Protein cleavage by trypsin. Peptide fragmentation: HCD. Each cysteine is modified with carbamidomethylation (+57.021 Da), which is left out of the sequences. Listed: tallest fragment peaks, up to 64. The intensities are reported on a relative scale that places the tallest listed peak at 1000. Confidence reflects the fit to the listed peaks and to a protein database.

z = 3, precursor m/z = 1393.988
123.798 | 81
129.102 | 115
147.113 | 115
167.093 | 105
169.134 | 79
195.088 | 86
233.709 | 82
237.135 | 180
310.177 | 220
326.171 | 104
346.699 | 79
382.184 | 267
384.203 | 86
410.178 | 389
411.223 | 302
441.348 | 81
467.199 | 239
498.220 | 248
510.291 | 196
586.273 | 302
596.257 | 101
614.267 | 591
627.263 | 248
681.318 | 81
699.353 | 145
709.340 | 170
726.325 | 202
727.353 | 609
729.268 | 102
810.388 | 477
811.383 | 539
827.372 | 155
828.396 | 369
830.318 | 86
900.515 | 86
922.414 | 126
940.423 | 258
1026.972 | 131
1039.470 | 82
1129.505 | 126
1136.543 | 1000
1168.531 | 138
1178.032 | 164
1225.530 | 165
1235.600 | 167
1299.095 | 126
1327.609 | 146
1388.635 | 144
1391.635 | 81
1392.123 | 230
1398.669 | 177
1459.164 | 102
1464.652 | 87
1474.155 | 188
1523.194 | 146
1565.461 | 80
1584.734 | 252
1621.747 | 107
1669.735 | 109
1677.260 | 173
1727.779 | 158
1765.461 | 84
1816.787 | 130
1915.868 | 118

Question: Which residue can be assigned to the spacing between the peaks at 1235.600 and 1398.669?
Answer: A difference of 163.069 is observed; it matches tyrosine (Y), residue mass 163.063.

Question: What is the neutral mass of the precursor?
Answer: Computed: 4178.942 Da. Method: (m/z − 1.00728) × 3.

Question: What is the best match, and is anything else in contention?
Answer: {"SQGHGFITPENGSEDIFVHVSDIEGEYVPVEGDEVTYK": "99%"}

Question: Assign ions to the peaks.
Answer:
129.102	y1-H2O
147.113	y1
167.093	internal GH-CO
195.088	internal GH
237.135	internal VH
310.177	y2
326.171	internal PVE
382.184	a4
384.203	internal FVH
410.178	b4
411.223	y3
467.199	b5
498.220	internal PVEGD
510.291	y4
586.273	a6
596.257	b6-H2O
614.267	b6
627.263	internal PVEGDE
699.353	a7
709.340	b7-H2O
727.353	b7
810.388	b8-H2O
811.383	y7
828.396	b8
922.414	y8-H2O
940.423	y8
1026.972	b19++
1136.543	y10
1168.531	b11
1235.600	y11
1391.635	b26++
1398.669	y12
1464.652	b27-NH3++
1584.734	y14
1669.735	b16
1816.787	b17
1915.868	b18

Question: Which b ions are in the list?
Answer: b4, b5, b6, b7, b8, b11, b16, b17, b18, b19 and b26.

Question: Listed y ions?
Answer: y1, y2, y3, y4, y7, y8, y10, y11, y12 and y14.

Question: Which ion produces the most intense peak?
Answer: You are looking at y10 at m/z 1136.543, which corresponds to the last 10 residues (PVEGDEVTYK), charge 1+.

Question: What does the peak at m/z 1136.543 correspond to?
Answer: The identity of the m/z 1136.543 peak is y10: the last 10 residues (PVEGDEVTYK), charge 1+.